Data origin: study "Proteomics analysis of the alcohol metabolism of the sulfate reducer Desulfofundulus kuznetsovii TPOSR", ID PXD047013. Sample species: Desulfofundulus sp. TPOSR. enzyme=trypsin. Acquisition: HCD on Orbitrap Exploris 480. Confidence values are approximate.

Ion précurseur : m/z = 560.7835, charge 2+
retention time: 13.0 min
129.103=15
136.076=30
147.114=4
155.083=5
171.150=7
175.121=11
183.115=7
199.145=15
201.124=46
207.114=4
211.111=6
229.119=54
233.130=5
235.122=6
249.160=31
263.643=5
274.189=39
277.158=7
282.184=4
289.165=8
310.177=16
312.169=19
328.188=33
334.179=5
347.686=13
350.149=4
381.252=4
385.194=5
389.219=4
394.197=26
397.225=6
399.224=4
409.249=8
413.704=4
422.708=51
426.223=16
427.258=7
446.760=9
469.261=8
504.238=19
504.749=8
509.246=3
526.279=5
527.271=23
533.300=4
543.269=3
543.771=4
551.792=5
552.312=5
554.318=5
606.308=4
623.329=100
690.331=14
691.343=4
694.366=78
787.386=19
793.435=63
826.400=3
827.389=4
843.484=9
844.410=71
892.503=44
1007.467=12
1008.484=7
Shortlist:
* LYGPYTHGGR, near certain, 99%
Modifications: none; Molecular formula: C51H73N15O14; Calculated monoisotopic mass: 1119.5461 Da; Precursor mass error: +5.6 ppm; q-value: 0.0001; Source protein: Homing endonuclease LAGLIDADG domain-containing protein (SAMN02745219_00802, A0A1M6D2X2); Position in protein: 52-61; Residues the ladder does not order: none
What each peak is:
129.103=15 "none"
136.076=30 "Imm-Y"
147.114=4 "none"
155.083=5 "none"
171.150=7 "none"
175.121=11 "y1"
183.115=7 "none"
199.145=15 "none"
201.124=46 "none"
207.114=4 "none"
211.111=6 "none"
229.119=54 "none"
233.130=5 "none"
235.122=6 "none"
249.160=31 "a2"
263.643=5 "none"
274.189=39 "none"
277.158=7 "b2"
282.184=4 "none"
289.165=8 "y3"
310.177=16 "none"
312.169=19 "none"
328.188=33 "none"
334.179=5 "b3"
347.686=13 "none"
350.149=4 "none"
381.252=4 "none"
385.194=5 "y7-18^2+"
389.219=4 "none"
394.197=26 "y7^2+"
397.225=6 "none"
399.224=4 "none"
409.249=8 "none"
413.704=4 "y8-18^2+"
422.708=51 "y8^2+"
426.223=16 "y4"
427.258=7 "none"
446.760=9 "none"
469.261=8 "none"
504.238=19 "y9^2+"
504.749=8 "none"
509.246=3 "none"
526.279=5 "none"
527.271=23 "y5"
533.300=4 "none"
543.269=3 "none"
543.771=4 "none"
551.792=5 "none"
552.312=5 "none"
554.318=5 "none"
606.308=4 "none"
623.329=100 "none"
690.331=14 "y6"
691.343=4 "none"
694.366=78 "none"
787.386=19 "y7"
793.435=63 "none"
826.400=3 "y8-18"
827.389=4 "y8-17"
843.484=9 "none"
844.410=71 "y8"
892.503=44 "none"
1007.467=12 "y9"
1008.484=7 "none"